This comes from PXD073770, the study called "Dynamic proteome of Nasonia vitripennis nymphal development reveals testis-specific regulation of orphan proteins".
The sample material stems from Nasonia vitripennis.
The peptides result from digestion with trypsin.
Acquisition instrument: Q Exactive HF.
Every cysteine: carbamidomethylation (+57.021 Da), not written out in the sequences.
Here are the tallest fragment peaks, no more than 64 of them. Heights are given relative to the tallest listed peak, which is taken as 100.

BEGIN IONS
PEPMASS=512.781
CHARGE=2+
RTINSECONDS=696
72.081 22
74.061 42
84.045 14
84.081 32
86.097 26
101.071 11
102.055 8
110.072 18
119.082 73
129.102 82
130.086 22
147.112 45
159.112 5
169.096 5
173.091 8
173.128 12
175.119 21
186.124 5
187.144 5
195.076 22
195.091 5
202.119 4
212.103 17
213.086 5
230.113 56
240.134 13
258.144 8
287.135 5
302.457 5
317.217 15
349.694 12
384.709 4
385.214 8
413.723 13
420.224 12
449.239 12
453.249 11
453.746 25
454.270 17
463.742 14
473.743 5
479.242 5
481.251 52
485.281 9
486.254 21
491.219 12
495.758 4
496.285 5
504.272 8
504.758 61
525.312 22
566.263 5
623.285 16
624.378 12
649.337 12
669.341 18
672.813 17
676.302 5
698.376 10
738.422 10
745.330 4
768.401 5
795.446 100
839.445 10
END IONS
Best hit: TQGNVAHGLK
Confidence: high
Mods: none
Calculated mass: 1023.5461 Da
Bonds covered: 7 of 9
Neutral mass: 1023.547 Da
Fragment assignments:
147.11 y1+
317.22 y3+
454.27 y4+
525.31 y5+
624.38 y6+
738.42 y7+
795.45 y8+
230.11 b2+
287.14 b3+
129.10 y1-H2O+
130.09 y1-NH3+
453.75 y9-NH3++
212.10 b2-H2O+
213.09 b2-NH3+
74.06 a1+
202.12 a2+
72.08 Imm-V
84.05 Imm-Q-NH3
84.08 Imm-K-NH3
86.10 Imm-L/I
101.07 Imm-Q
110.07 Imm-H